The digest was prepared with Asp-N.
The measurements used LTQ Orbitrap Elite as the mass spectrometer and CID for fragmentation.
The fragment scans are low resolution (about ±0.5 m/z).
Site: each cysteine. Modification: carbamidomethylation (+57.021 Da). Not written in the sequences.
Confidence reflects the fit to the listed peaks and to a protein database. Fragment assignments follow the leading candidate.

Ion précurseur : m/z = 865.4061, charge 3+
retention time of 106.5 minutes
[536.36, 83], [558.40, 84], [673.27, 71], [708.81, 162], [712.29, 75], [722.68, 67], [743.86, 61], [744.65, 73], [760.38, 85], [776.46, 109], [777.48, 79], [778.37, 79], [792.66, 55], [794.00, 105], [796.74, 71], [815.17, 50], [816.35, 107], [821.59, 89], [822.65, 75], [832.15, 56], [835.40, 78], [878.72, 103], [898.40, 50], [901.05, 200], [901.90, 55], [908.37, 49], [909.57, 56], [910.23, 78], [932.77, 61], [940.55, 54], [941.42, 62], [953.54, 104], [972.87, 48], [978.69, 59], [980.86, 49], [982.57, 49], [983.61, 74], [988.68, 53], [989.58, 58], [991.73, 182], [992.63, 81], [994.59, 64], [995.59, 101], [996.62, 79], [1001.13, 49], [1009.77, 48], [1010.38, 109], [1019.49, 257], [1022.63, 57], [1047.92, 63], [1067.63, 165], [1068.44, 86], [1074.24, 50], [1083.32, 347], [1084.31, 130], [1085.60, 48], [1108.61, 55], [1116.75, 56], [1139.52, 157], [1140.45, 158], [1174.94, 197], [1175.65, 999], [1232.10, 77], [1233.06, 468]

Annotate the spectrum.
558.40 y5, 708.81 b12²⁺, 743.86 b13²⁺, 760.38 b20³⁺, 776.46 y7, 898.40 b7, 901.05 b16-H2O²⁺, 953.54 b17²⁺, 994.59 y9, 1067.63 b9-NH3, 1068.44 b9-NH3 M+1, 1083.32 b19²⁺, 1108.61 y10, 1139.52 b20²⁺, 1174.94 b21²⁺

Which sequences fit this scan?
#1 DFIQHQESVMEAANSMSMKLANI [near certain]